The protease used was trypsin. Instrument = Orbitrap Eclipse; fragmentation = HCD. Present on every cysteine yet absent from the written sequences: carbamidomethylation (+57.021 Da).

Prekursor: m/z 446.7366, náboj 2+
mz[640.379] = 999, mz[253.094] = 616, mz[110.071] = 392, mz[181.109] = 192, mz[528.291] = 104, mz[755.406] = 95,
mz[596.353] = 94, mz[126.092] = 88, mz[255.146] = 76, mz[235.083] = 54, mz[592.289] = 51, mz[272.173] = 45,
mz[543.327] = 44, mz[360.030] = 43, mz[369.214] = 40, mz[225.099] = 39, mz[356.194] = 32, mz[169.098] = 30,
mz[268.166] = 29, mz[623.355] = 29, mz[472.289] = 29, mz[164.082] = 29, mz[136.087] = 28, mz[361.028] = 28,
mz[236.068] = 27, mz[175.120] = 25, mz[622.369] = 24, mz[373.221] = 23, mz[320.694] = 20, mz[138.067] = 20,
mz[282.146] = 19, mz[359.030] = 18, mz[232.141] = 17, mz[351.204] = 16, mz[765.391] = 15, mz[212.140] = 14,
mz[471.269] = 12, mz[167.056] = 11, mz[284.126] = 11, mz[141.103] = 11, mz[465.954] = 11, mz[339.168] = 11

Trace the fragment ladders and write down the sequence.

The precursor sits at m/z 446.7366 with charge 2+, so the neutral mass is 891.459 Da.

y series, read from the C-terminus, starting from water plus a proton (19.018):
y1 175.120: +156.102 = R
y2 272.173: +97.053 = P
y3 373.221: +101.048 = T
y4 472.289: +99.068 = V
y5 543.327: +71.038 = A
y6 640.379: +97.052 = P
y7 755.406: +115.027 = D
The whole peptide (MH+) lies 137.06 above the last y ion, matching H

So the match is HDPAVTPR, and its mass works out to 891.456 Da.

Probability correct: 0.99
Fragment matches: 110.071 is imm H, 141.103 is PA-CO internal, 169.098 is PA internal, 175.120 is y1, 225.099 is a2, 235.083 is b2-H2O, 253.094 is b2, 255.146 is y2-NH3, 268.166 is PAV internal, 272.173 is y2, 284.126 is DPA internal, 320.694 is y6 2+, 356.194 is y3-NH3, 369.214 is PAVT internal, 373.221 is y3, 472.289 is y4, 543.327 is y5, 622.369 is y6-H2O, 623.355 is y6-NH3, 640.379 is y6, 755.406 is y7